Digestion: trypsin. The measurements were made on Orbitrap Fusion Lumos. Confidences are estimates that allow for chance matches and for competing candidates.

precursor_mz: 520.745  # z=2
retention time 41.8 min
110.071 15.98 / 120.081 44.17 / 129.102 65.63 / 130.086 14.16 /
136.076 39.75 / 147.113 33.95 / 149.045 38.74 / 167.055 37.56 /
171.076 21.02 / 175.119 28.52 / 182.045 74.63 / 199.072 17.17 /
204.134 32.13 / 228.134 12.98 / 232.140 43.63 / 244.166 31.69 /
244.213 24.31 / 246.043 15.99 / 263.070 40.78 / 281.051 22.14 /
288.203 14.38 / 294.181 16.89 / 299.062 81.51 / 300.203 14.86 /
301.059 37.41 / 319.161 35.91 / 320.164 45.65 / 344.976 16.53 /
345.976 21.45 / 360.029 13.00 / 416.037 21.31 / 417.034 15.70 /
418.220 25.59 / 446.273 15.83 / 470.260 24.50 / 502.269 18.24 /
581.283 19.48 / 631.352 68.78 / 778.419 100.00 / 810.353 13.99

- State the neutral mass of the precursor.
  Take the m/z, subtract 1.00728, multiply what remains by 2, and you get 1039.475 Da.

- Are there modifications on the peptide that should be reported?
  Yes: oxidation on M2.

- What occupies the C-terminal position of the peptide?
  Arginine (R).

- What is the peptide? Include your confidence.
  1. DM(+15.99)FGQTIGR, high

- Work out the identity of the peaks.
  * 778.419 = y7+
* 631.352 = y6+
* 120.081 = imm F
* 232.140 = y2+
* 263.070 = b2+
* 175.119 = y1+
* 199.072 = b2-CH4SO+
* 446.273 = y4+

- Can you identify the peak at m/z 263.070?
  The ion b2+ accounts for m/z 263.070: the first 2 residues (DM), charge 1+.

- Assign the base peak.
  Ion: y7+. m/z: 778.419. Corresponds to the last 7 residues (FGQTIGR), charge 1+.

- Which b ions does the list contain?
  b2.